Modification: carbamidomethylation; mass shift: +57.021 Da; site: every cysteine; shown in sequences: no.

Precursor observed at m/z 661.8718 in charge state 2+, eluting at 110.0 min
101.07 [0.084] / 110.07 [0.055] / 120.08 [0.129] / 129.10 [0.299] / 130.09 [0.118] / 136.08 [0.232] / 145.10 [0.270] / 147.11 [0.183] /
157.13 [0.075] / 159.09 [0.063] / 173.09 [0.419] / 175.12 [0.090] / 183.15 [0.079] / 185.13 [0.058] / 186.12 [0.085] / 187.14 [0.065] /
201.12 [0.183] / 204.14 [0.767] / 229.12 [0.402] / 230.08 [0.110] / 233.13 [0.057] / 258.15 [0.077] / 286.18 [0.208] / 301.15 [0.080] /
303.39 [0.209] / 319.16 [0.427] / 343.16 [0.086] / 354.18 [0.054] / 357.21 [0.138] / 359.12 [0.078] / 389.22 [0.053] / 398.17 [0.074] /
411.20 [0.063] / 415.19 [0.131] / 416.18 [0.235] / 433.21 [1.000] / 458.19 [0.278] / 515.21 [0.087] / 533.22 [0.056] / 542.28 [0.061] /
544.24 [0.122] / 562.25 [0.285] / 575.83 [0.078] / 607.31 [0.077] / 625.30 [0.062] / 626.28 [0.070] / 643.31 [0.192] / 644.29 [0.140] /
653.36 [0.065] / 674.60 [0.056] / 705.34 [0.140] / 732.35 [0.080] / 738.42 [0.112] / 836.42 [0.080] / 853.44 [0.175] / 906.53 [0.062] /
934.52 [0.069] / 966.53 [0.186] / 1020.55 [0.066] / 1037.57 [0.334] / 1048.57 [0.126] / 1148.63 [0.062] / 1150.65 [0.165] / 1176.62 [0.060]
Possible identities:
1. TALAIDTIINQK with a sodium ion in place of a proton (+21.982 Da) (unlocalised) (fairly high)
Peak identities:
173.09: b2+
1037.57: y9+
129.10: y1-H2O+
145.10: a2+
286.18: b3+
966.53: y8+
147.11: y1+
853.44: y7+
1150.65: y10+
357.21: b4+
1048.57: b10+
130.09: y1-NH3+
101.07: imm(Q)
836.42: y7-NH3+
575.83: y10++
258.15: y2-NH3+
607.31: b6+
934.52: b9+
653.36: precursor-NH3++
1148.63: a11+
906.53: a9+
1176.62: b11+
389.22: y3+

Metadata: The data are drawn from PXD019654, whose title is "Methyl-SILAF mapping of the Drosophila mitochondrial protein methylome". The analysed material came from Drosophila melanogaster. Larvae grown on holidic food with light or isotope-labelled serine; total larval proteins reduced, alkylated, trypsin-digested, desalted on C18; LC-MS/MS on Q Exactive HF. Proteins were proteolysed with trypsin. MS/MS fragmentation: HCD.